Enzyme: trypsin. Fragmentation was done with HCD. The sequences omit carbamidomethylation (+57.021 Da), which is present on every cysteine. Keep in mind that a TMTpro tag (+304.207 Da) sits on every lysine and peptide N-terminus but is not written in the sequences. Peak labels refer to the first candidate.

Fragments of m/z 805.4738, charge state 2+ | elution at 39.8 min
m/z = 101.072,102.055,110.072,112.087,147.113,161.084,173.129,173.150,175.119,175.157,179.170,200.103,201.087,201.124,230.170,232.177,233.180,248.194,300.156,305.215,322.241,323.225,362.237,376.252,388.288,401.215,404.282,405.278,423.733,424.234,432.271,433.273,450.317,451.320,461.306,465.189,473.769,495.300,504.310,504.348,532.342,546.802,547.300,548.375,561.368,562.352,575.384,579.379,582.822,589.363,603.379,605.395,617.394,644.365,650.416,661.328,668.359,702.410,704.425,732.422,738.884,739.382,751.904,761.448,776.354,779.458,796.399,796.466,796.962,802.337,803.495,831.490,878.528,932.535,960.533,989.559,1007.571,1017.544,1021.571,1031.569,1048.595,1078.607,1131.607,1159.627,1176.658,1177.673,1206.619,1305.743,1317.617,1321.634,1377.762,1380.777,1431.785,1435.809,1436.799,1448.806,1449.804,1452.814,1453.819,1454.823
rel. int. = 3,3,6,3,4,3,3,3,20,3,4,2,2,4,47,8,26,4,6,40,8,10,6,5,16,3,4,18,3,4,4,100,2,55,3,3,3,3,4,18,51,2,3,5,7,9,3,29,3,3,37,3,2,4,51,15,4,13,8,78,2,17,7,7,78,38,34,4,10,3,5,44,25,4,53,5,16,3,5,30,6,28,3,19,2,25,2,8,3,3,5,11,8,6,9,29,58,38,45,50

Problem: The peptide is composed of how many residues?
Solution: Residue count: 9.

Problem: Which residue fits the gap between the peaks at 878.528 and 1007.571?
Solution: The separation is 129.043, consistent with glutamate (E) at residue mass 129.043.

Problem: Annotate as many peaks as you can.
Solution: Q immonium at 101.072 | E immonium at 102.055 | internal-AQ at 200.103 | internal-AE at 201.087 | internal-VAE at 300.156 | whole tag at 305.215 | a1 at 405.278 | b1 at 433.273 | y1 at 451.320 | a2 at 504.348 | b2 at 532.342 | y2-H2O at 561.368 | y2-NH3 at 562.352 | a3 at 575.384 | y2 at 579.379 | b3 at 603.379 | y3 at 650.416 | a4 at 704.425 | b4 at 732.422 | y4-H2O at 761.448 | y4 at 779.458 | p-H2O^2+ at 796.466 | p-NH3^2+ at 796.962 | a5 at 803.495 | b5 at 831.490 | y5 at 878.528 | a6 at 932.535 | b6 at 960.533 | y6-H2O at 989.559 | y6 at 1007.571 | b7 at 1031.569 | y7 at 1078.607 | b8 at 1159.627 | y8 at 1177.673

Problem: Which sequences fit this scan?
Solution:
* QVAEVEAQK (0.99)

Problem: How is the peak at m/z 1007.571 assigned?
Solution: The signal at m/z 1007.571 is annotated y6: the last 6 residues (EVEAQK), charge 1+.